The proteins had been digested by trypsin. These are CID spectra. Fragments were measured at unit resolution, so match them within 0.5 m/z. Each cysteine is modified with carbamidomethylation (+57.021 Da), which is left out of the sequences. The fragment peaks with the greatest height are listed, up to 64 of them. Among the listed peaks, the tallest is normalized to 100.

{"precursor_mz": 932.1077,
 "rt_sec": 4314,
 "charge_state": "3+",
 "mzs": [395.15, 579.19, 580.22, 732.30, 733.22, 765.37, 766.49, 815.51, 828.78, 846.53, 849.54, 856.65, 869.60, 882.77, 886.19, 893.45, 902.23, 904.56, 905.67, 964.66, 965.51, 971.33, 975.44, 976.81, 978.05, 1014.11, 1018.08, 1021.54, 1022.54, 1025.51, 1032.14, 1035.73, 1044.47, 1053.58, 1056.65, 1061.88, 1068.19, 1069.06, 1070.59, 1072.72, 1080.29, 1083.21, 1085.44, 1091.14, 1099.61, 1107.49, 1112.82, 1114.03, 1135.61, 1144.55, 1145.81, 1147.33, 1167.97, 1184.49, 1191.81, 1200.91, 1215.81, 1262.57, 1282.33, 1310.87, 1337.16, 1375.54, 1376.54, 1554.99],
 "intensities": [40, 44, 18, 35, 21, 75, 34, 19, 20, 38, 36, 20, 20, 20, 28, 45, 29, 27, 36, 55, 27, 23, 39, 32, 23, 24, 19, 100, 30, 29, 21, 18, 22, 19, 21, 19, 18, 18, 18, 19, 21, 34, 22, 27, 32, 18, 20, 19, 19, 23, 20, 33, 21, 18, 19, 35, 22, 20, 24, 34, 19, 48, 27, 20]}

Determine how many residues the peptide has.
Its length is 26 residues.

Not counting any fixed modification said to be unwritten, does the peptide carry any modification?
Yes. Modification(s): oxidation on M4.

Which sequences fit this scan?
TEPM[Oxidation]AWNETADLGLDIGAQGEALGYR (confidence 98%)

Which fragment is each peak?
ion	m/z
y3	395.15
y5	579.19
y5 isotope	580.22
b6	732.30
b6 isotope	733.22
y7	765.37
y7 isotope	766.49
y16-H2O^2	815.51
y8	893.45
y9	964.66
y9 isotope	965.51
b8 or y19^2	975.44
y10	1021.54
y10 isotope	1022.54
y20^2	1032.14
b20^2	1044.47
b21-H2O^2	1099.61
b10	1147.33
b23^2	1200.91
b11	1262.57
b25^2	1310.87
b12	1375.54
b12 isotope	1376.54

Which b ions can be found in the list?
b6, b10, b11, b12, b20, b23 and b25.